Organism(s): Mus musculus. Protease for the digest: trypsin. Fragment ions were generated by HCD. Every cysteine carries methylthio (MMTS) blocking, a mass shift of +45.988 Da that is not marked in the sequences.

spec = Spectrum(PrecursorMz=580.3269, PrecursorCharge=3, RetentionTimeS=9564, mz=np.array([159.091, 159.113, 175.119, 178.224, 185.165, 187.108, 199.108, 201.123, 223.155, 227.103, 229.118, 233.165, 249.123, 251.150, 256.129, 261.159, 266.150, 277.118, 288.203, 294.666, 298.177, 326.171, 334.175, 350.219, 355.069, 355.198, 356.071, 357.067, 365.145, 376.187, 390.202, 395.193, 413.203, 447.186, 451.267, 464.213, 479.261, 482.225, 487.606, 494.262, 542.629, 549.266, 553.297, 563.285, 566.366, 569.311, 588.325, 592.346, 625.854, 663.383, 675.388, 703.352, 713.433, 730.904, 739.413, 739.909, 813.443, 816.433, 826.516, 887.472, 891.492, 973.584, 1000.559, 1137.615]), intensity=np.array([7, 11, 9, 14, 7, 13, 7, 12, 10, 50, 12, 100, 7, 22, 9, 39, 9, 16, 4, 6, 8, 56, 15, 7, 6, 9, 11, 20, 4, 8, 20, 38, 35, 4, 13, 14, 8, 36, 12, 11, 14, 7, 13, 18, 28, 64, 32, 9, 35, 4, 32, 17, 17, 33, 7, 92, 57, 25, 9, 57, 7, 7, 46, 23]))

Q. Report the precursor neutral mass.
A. 1737.959 Da. Working: subtract the proton mass 1.00728 from the m/z, then multiply by 3.

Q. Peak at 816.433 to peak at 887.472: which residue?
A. The residue mass of alanine (A) is 71.037, which matches the gap of 71.039.

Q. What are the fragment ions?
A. y1 at 175.119 | int. EV-CO at 201.123 | int. IH-CO at 223.155 | int. EV at 229.118 | a2 at 233.165 | int. FE-CO at 249.123 | int. IH at 251.150 | b2 at 261.159 | int. FE at 277.118 | y2 at 288.203 | y4(2+) at 294.666 | int. VIH at 350.219 | int. FEV at 376.187 | b3 at 390.202 | y3 at 451.267 | int. EVIH at 479.261 | y13(3+) at 542.629 | y9(2+) at 569.311 | y4 at 588.325 | y10(2+) at 625.854 | y11(2+) at 675.388 | y5 at 703.352 | y12-H2O(2+) at 730.904 | b6 at 739.413 | y12(2+) at 739.909 | y13(2+) at 813.443 | y6 at 816.433 | y7 at 887.472 | y8 at 1000.559 | y9 at 1137.615

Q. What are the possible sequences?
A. LFEVIHLALDHYLR [0.99]